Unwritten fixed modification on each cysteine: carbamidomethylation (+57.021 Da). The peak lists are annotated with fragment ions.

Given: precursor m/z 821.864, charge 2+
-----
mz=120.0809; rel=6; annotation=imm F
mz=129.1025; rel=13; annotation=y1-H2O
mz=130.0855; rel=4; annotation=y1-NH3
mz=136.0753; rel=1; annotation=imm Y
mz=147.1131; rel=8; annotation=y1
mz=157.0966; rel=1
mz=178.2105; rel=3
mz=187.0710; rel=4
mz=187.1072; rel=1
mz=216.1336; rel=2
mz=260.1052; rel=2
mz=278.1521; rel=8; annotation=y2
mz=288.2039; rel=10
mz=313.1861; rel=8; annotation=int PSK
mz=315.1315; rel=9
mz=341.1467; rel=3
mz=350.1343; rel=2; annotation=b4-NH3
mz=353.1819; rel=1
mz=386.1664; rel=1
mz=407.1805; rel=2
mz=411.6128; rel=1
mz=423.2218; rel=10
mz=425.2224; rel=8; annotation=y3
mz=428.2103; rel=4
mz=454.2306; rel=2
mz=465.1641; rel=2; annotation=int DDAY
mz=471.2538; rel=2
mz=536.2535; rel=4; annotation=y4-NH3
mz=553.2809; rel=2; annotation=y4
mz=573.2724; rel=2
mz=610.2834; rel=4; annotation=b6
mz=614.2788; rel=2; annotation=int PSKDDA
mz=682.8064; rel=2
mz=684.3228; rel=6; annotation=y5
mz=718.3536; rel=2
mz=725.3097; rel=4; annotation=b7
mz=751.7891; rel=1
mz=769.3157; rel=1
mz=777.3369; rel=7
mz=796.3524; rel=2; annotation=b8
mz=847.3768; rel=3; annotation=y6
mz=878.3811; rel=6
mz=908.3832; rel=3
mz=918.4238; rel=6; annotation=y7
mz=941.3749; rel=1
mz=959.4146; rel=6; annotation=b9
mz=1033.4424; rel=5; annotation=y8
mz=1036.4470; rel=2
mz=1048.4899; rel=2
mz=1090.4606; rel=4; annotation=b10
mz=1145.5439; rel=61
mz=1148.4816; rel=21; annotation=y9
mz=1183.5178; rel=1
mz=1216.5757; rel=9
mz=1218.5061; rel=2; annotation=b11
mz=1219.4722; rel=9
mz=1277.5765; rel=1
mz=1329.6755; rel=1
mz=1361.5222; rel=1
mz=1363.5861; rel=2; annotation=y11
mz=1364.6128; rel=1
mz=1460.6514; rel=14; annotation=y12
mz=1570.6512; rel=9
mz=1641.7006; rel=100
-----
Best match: (-17.03)-QAPSKDDAYMQFMK, confident, 99%
Mods: cyclisation to pyroglutamate on the N-terminus; Calculated mass: 1641.7167 Da; Explained intensity: 34%; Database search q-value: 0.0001; Protein match: WW domain-binding protein 11 (LOC113499707, A0A7E5W702); Taxon: Trichoplusia ni; Neutral mass: 1641.713 Da

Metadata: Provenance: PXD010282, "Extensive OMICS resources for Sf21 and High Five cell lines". Organisms in this study: Spodoptera frugiperda and Trichoplusia ni. Recorded for this sample: strain: High Five; material: cells; extract: tryptic peptides, high pH reversed-phase prefractionated; method: MaxQuant Andromeda peak list, HCD FTMS. The enzyme used for digestion was trypsin. Fragment m/z values are singly charged equivalents where a charge could be assigned, and as recorded otherwise.